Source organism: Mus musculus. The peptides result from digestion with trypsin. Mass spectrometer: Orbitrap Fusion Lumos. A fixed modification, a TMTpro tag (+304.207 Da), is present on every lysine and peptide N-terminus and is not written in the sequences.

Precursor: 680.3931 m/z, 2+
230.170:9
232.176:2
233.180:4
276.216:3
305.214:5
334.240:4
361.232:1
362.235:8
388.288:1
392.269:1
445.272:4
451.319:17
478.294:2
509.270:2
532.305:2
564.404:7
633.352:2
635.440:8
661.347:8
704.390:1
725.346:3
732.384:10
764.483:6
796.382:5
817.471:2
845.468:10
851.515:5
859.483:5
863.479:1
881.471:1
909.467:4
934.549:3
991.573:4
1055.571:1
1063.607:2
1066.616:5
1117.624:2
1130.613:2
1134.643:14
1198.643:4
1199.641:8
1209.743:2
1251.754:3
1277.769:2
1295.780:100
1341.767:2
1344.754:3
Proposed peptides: {"GM(ox)SEALK": 0.99}
Modified residues: oxidation on M2
Monoisotopic mass: 1358.7725 Da
Intensity explained: 37%
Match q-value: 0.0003
Protein: Mth938 domain-containing protein (Aamdc, Q8R0P4)
Protein positions: 70-76
Neutral mass: 1358.772 Da
Order not fixed by the main ion series: none
Marked peaks: 305.214 -> intact tag | 334.240 -> a1 | 362.235 -> b1 | 445.272 -> b2-CH4SO | 451.319 -> y1 | 509.270 -> b2 | 532.305 -> b3-CH4SO | 564.404 -> y2 | 635.440 -> y3 | 661.347 -> b4-CH4SO | 725.346 -> b4 | 732.384 -> b5-CH4SO | 764.483 -> y4 | 796.382 -> b5 | 845.468 -> b6-CH4SO | 851.515 -> y5 | 881.471 -> a6 | 909.467 -> b6 | 934.549 -> y6-CH4SO